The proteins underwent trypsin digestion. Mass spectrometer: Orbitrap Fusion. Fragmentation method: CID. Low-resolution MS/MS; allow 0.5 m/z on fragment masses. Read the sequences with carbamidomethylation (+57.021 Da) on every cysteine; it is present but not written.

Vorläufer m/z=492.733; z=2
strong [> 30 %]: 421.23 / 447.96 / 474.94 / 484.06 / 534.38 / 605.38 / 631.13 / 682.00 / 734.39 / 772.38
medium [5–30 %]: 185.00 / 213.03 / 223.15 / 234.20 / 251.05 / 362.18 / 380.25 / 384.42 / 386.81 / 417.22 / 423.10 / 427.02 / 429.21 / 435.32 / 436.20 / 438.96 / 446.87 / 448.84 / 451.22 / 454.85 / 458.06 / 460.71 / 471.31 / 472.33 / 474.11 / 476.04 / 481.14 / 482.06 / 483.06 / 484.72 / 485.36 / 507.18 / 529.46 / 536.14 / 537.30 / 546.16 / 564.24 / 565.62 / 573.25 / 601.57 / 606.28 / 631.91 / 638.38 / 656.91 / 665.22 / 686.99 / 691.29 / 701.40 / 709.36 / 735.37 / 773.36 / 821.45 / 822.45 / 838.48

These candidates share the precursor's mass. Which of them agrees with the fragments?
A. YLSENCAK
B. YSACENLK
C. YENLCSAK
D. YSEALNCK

D, YSEALNCK.

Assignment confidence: firm
Ion assignments: 421.23 is y3, 534.38 is y4, 605.38 is y5, 734.39 is y6, 821.45 is y7, 251.05 is b2, 380.25 is b3, 451.22 is b4, 564.24 is b5, 234.20 is b2-NH3, 362.18 is b3-H2O, 223.15 is a2, 484.06 is parent-H2O^2+, 606.28 is y5 isotope, 735.37 is y6 isotope, 822.45 is y7 isotope